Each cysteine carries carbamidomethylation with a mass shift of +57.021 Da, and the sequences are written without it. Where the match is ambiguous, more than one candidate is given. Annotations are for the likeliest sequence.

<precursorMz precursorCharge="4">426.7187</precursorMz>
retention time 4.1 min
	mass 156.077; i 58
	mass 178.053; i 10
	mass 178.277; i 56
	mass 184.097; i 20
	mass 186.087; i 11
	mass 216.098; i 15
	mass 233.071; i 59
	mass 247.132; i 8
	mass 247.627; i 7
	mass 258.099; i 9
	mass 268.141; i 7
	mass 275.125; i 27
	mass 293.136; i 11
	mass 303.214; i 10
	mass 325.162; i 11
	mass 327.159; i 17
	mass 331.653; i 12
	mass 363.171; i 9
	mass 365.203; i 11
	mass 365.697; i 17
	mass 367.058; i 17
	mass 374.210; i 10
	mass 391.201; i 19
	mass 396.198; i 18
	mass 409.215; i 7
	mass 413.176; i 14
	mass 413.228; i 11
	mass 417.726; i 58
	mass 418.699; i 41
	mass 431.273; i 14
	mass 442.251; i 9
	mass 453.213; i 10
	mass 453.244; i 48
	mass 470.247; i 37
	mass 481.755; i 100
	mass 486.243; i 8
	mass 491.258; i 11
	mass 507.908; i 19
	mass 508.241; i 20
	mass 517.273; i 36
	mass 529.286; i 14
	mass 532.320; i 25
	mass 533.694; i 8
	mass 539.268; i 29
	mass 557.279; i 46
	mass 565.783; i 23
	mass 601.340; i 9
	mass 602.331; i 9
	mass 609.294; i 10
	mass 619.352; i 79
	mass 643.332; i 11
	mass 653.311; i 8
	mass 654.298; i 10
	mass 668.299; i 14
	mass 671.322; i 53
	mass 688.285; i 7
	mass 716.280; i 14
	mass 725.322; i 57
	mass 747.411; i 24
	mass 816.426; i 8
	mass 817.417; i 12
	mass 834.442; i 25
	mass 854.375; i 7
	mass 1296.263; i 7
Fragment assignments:
* 303.214 = y_2 +RK
* 431.273 = y_3 +Q
* 532.320 = y_4 +T
* 619.352 = y_5 +S
* 747.411 = y_6 +Q
* 374.210 = y_6²⁺
* 834.442 = y_7 +S
* 417.726 = y_7²⁺
* 453.244 = y_8²⁺ +A
* 481.755 = y_9²⁺ +G
* 517.273 = y_10²⁺ +A
* 413.228 = b_4
* 470.247 = b_5 +G
* 557.279 = b_6 +S
* 671.322 = b_7 +N
* 601.340 = y_5-H2O
* 602.331 = y_5-NH3
* 365.203 = y_6-H2O²⁺
* 365.697 = y_6-NH3²⁺
* 816.426 = y_7-H2O
* 817.417 = y_7-NH3
* 409.215 = y_7-NH3²⁺
* 565.783 = y_11-NH3²⁺
* 609.294 = y_12-NH3²⁺
* 268.141 = b_2-NH3
* 325.162 = b_3-NH3
* 396.198 = b_4-NH3
* 539.268 = b_6-H2O
* 653.311 = b_7-H2O
* 654.298 = b_7-NH3
* 327.159 = b_7-H2O²⁺
* 363.171 = b_8-NH3²⁺
* 442.251 = a_5
* 529.286 = a_6
* 643.332 = a_7
* 186.087 = int. NA
* 216.098 = int. SQ
Proposed peptide: QRGAGSNAGASQSTQRK - 99%
PTMs: none; Chemical formula: C65H114N28O26; Monoisotopic mass: 1702.8459 Da; Precursor mass error: -0.1 ppm; Taxon: Homo sapiens

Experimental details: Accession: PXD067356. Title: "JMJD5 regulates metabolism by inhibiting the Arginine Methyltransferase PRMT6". Organisms in this study: Homo sapiens and Mus musculus. Conditions of this sample: genotype: JMJD5 wild type. The protease used was trypsin. Setup: Orbitrap Fusion Lumos, HCD.